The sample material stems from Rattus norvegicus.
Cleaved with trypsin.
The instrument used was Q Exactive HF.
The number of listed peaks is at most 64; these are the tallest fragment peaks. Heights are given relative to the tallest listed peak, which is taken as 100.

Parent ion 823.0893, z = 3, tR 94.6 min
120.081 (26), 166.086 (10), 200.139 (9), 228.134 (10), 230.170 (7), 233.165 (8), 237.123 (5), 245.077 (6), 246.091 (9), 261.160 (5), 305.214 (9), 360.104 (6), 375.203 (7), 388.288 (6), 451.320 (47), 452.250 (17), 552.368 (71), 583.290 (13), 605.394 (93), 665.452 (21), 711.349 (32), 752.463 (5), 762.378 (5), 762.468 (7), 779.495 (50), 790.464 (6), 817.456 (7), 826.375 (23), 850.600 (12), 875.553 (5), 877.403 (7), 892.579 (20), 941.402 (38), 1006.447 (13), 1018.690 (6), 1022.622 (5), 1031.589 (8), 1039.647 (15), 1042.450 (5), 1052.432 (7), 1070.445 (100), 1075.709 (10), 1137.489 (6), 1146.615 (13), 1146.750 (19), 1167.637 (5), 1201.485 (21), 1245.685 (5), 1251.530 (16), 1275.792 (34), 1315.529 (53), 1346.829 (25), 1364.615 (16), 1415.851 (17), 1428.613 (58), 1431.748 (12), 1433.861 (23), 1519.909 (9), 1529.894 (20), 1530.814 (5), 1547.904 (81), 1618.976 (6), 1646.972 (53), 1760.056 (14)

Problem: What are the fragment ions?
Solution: {"y1 +K[+304.2071]": 451.320, "y2 +T": 552.368, "y3 +L": 665.452, "y4 +N": 779.495, "y5 +I": 892.579, "y6 +F": 1039.647, "b1 +[+304.2071]-M[+15.9949]": 452.250, "b2 +M": 583.290, "b3 +Q": 711.349, "b4 +D": 826.375, "b5 +D": 941.402, "b6 +E": 1070.445, "b7 +M": 1201.485, "b8 +N": 1315.529, "b9 +I": 1428.613, "y4-NH3": 762.468, "y5-NH3": 875.553, "y6-NH3": 1022.622, "b4-CH4SO": 762.378, "b5-CH4SO": 877.403, "b6-CH4SO": 1006.447, "b6-H2O": 1052.432, "b7-CH4SO": 1137.489, "b8-CH4SO": 1251.530, "b9-CH4SO": 1364.615, "a6": 1042.450, "internal-NI-CO": 200.139, "internal-NI": 228.134, "internal-IF-CO": 233.165, "internal-DE": 245.077, "internal-MN": 246.091, "internal-IF": 261.160, "internal-DDE": 360.104, "internal-NIF": 375.203, "imm(F)": 120.081, "intact tag": 305.214}

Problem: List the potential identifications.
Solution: [+304.2071]-M[+15.9949]MQDDEMNIFINLTK[+304.2071] [probable, 95%]

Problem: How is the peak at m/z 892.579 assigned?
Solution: The peak at m/z 892.579 belongs to y5, i.e. the last 5 residues (INLTK), charge 1+.